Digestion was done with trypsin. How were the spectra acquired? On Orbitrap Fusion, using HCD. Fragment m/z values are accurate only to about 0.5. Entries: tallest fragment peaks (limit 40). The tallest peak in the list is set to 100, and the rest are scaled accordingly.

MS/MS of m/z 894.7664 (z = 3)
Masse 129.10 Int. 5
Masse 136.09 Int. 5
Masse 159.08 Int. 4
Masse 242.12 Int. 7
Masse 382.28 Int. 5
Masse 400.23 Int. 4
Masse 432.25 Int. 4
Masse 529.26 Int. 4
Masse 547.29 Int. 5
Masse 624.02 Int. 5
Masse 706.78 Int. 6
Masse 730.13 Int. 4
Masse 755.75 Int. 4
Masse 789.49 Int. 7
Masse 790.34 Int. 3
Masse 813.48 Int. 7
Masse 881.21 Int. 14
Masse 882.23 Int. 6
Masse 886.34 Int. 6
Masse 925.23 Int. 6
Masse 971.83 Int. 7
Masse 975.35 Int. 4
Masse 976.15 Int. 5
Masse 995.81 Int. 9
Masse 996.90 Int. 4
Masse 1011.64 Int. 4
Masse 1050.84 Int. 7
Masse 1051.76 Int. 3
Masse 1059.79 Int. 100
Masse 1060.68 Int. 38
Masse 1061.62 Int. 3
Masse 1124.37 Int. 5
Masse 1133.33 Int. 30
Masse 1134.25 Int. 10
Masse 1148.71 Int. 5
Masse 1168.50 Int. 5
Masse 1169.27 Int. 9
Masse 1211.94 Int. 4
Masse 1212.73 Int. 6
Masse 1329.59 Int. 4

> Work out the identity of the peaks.
789.49,y6
624.02,y9++
730.13,y11++
925.23,y15++
975.35,y16++
1059.79,y18++
706.78,y18+++
1133.33,y19++
1168.50,y20++
1211.94,y21++
129.10,y1-H2O
242.12,b3-H2O
400.23,b5-H2O
547.29,b6-H2O
881.21,b17-H2O++ or y14++
790.34,y6 isotope

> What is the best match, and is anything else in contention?
#1 GTTSAFPATSSSEPDWRDFRPLEK	99%

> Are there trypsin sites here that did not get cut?
1 missed, following R17.

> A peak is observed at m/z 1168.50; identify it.
The peak at m/z 1168.50 belongs to y20++, i.e. the last 20 residues (AFPATSSSEPDWRDFRPLEK), charge 2+.

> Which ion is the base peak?
The ion at m/z 1059.79 is y18++, corresponding to the last 18 residues (PATSSSEPDWRDFRPLEK), charge 2+.

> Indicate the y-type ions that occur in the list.
y6, y9, y11, y15, y16, y18, y19, y20 and y21.